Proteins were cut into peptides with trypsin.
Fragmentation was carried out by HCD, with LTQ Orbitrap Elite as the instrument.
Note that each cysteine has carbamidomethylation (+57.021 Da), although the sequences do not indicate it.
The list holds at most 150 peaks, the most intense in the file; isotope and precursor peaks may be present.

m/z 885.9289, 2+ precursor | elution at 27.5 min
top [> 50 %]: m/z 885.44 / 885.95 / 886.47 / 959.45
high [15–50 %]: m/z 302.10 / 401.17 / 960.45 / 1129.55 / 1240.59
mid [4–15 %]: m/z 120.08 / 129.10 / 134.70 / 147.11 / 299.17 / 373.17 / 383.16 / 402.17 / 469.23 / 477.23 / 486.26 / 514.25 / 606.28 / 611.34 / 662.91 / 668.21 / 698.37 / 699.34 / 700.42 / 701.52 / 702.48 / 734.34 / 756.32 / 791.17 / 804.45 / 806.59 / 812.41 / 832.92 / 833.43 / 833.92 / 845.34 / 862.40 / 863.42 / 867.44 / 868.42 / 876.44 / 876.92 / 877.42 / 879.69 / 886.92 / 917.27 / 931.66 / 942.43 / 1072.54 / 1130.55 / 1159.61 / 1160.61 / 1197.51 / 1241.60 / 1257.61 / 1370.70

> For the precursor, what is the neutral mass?
Neutral mass: 1769.843 Da; formula: (m/z − 1.00728) × 2.

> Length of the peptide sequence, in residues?
Residues: 17.

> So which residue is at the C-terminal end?
K, lysine.

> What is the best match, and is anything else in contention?
N(+0.98)GEVIQGLPQQESADGK
Estimated confidence: secure, 98%

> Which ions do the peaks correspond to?
147.11: y1 +K, 477.23: y5, 606.28: y6 +E, 734.34: y7 +Q, 862.40: y8 +Q, 959.45: y9 +P, 1072.54: y10 +L, 1129.55: y11 +G, 1257.61: y12 +Q, 1370.70: y13 +I, 302.10: b3 +N(+0.98)GE, 401.17: b4 +V, 514.25: b5 +I, 699.34: b7 +QG, 812.41: b8 +L, 129.10: y1-H2O, 373.17: y4-NH3, 942.43: y9-NH3, 1240.59: y12-NH3, 383.16: b4-H2O, 486.26: a5, 876.92: p-H2O²⁺, 877.42: p-NH3²⁺, 299.17: int IQG, 402.17: b4 isotope, 960.45: y9 isotope, 1130.55: y11 isotope, 1241.60: y12-NH3 isotope

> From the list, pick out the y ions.
y1, y5, y6, y7, y8, y9, y10, y11, y12 and y13.